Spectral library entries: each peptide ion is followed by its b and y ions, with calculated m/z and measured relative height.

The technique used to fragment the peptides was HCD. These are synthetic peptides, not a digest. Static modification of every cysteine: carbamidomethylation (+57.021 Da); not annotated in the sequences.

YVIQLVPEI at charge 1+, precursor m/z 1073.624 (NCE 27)
263.139; 15.0% (b2)
358.197; 27.0% (y3)
376.223; 20.0% (b3)
457.266; 8.0% (y4)
504.282; 50.0% (b4)
617.366; 100.0% (b5)
698.408; 7.0% (y6)
716.434; 53.0% (b6)
942.529; 1.0% (b8)

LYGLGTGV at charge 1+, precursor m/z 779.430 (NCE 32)
175.108; 12.0% (y2)
276.155; 10.0% (y3)
277.155; 33.0% (b2)
333.177; 9.0% (y4)
334.176; 100.0% (b3)
446.261; 10.0% (y5)
503.282; 13.0% (y6)
605.329; 3.0% (b6)
662.351; 5.0% (b7)
666.346; 5.0% (y7)

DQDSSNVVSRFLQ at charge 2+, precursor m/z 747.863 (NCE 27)
147.076; 20.0% (y1)
244.093; 84.0% (b2)
260.160; 15.0% (y2)
359.120; 50.0% (b3)
407.229; 6.0% (y3)
446.152; 21.0% (b4)
533.184; 7.0% (b5)
544.752; 92.0% (b10++)
563.330; 21.0% (y4)
618.286; 39.0% (b11++)
647.227; 10.0% (b6)
650.362; 71.0% (y5)
674.828; 35.0% (b12++)
746.295; 48.0% (b7)
749.430; 100.0% (y6)
845.364; 14.0% (b8)
848.499; 24.0% (y7)
932.396; 4.0% (b9)
962.542; 27.0% (y8)
1049.574; 27.0% (y9)
1088.497; 20.0% (b10)
1136.606; 24.0% (y10)
1235.565; 29.0% (b11)
1251.633; 33.0% (y11)
1348.649; 19.0% (b12)

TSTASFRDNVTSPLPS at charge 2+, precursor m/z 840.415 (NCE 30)
189.087; 2.0% (b2)
203.103; 100.0% (y2)
316.187; 2.0% (y3)
413.239; 6.0% (y4)
500.271; 2.0% (y5)
540.259; 2.0% (b10++)
634.299; 1.0% (b12++)
682.826; 3.0% (b13++)
739.368; 1.0% (b14++)
787.894; 2.0% (b15++)
866.400; 2.0% (b8)
980.443; 2.0% (b9)
1079.512; 6.0% (b10)
1085.559; 1.0% (y10)
1180.559; 8.0% (b11)
1232.627; 1.0% (y11)
1267.591; 17.0% (b12)
1319.659; 1.0% (y12)
1364.644; 1.0% (b13)
1477.728; 30.0% (b14)

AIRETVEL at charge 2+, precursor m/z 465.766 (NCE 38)
132.102; 100.0% (y1)
185.128; 9.0% (b2)
235.640; 2.0% (b4++)
341.230; 16.0% (b3)
470.272; 21.0% (b4)
571.320; 76.0% (b5)
670.388; 37.0% (b6)
746.404; 5.0% (y6)
799.431; 34.0% (b7)

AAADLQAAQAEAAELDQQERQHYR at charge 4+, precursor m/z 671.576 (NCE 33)
143.081; 33.0% (b2)
175.119; 15.0% (y1)
214.119; 8.0% (b3)
329.146; 22.0% (b4)
338.182; 4.0% (y2)
380.204; 6.0% (y5++)
442.230; 13.0% (b5)
444.725; 2.0% (y6++)
475.241; 5.0% (y3)
501.243; 1.0% (y11+++)
508.755; 3.0% (y7++)
570.288; 23.0% (b6)
572.784; 61.0% (y8++)
603.300; 6.0% (y4)
630.297; 25.0% (y9++)
641.325; 22.0% (b7)
686.839; 47.0% (y10++)
712.362; 11.0% (b8)
751.361; 51.0% (y11++)
759.401; 4.0% (y5)
786.879; 80.0% (y12++)
822.398; 100.0% (y13++)
840.421; 10.0% (b9)
871.420; 3.0% (y23+++)
886.919; 63.0% (y14++)
888.443; 10.0% (y6)
911.458; 6.0% (b10)
922.438; 76.0% (y15++)
986.467; 26.0% (y16++)
1021.986; 31.0% (y17++)
1040.501; 3.0% (b11)
1057.504; 24.0% (y18++)
1105.028; 2.0% (b21++)
1111.538; 2.0% (b12)
1121.533; 6.0% (y19++)
1144.561; 3.0% (y8)

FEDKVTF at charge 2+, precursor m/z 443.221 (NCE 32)
166.086; 100.0% (y1)
267.134; 27.0% (y2)
277.118; 23.0% (b2)
366.202; 4.0% (y3)
392.145; 6.0% (b3)
494.297; 6.0% (y4)
520.240; 7.0% (b4)
609.324; 26.0% (y5)
619.309; 16.0% (b5)
720.356; 24.0% (b6)
738.367; 22.0% (y6)